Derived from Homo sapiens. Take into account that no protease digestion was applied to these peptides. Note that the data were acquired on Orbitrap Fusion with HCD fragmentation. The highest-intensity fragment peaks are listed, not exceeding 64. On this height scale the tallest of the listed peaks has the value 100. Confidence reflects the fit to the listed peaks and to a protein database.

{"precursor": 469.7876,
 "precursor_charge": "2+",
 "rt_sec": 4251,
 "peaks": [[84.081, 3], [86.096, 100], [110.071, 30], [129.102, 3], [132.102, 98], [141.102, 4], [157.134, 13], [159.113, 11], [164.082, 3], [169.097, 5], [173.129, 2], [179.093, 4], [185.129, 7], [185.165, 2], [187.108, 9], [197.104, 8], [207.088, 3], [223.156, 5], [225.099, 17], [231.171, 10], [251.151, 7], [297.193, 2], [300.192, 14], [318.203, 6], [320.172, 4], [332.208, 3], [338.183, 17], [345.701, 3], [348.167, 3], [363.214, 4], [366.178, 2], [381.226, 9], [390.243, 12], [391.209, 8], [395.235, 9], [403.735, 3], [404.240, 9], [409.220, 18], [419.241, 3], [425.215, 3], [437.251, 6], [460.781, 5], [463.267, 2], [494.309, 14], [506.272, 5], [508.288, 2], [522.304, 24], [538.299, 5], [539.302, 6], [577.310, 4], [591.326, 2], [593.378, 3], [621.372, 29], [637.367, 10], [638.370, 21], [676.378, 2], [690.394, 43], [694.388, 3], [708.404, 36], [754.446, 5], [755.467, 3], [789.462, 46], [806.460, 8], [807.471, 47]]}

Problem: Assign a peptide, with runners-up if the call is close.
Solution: ALSHLVSVL (confidence 99%)

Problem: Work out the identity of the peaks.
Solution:
- imm. L/I, 86.096
- y1, 132.102
- b8, 807.471
- b8-H2O, 789.462
- b7-H2O, 690.394
- b7, 708.404
- imm. H, 110.071
- b6, 621.372
- b5, 522.304
- b4, 409.220
- int. LSH, 338.183
- int. SH, 225.099
- y3-H2O, 300.192
- a5, 494.309
- a2, 157.134
- int. VS-CO, 159.113
- y2, 231.171
- b8-H2O++, 395.235
- int. VS, 187.108
- a4, 381.226
- b8++, 404.240
- int. SH-CO, 197.104
- b4-H2O, 391.209
- int. HL, 251.151
- b2, 185.129
- y3, 318.203
- int. SHLV, 437.251
- y7, 754.446
- int. VS-H2O, 169.097
- int. HL-CO, 223.156
- precursor-H2O++, 460.781
- int. LSH-H2O, 320.172
- int. SH-H2O, 207.088
- a6, 593.378
- b7-H2O++, 345.701

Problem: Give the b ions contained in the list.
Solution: b2, b4, b5, b6, b7 and b8.

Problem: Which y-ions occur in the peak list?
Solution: y1, y2, y3 and y7.